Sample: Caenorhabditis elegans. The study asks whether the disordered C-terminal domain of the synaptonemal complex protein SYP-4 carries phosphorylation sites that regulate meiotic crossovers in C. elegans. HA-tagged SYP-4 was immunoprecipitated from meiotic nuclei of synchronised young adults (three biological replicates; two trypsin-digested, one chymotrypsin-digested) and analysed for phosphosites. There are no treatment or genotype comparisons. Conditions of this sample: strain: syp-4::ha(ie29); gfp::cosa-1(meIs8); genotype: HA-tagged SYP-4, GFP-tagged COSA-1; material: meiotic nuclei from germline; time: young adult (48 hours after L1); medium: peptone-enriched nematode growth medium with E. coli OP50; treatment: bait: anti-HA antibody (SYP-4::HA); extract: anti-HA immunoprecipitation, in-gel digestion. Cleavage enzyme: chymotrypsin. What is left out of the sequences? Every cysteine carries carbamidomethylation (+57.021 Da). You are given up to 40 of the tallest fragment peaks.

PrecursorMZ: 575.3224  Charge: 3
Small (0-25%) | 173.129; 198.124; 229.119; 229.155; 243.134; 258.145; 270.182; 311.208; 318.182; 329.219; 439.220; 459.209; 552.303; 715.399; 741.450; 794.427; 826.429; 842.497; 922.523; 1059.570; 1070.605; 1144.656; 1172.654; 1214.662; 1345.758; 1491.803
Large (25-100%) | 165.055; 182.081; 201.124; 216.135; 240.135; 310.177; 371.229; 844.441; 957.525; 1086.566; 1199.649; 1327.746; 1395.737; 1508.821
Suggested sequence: SKLDETKKEILEKY
How sure: 0.99
PTMs: none
Theoretical neutral mass: 1722.9404 Da
Matched intensity: 65%
Backbone bonds with an ion: 9 of 13
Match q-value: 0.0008
Observed mass: 1722.945 Da
Specificity: one end was not made by the enzyme
Peak assignments:
ion	m/z
internal KE-18	240.14
b2	216.14
y2	310.18
y12	1508.82
y1	182.08
y11	1395.74
internal KEI	371.23
internal LD-28	201.12
internal KE	258.15
internal LD	229.12
b3	329.22
b3-18	311.21
b2-18	198.12
y7	922.52
b9	1059.57
y4	552.30
y3	439.22
y12-17	1491.80
internal EI	243.13
y6	794.43
b10	1172.65
a10	1144.66
internal LDET	459.21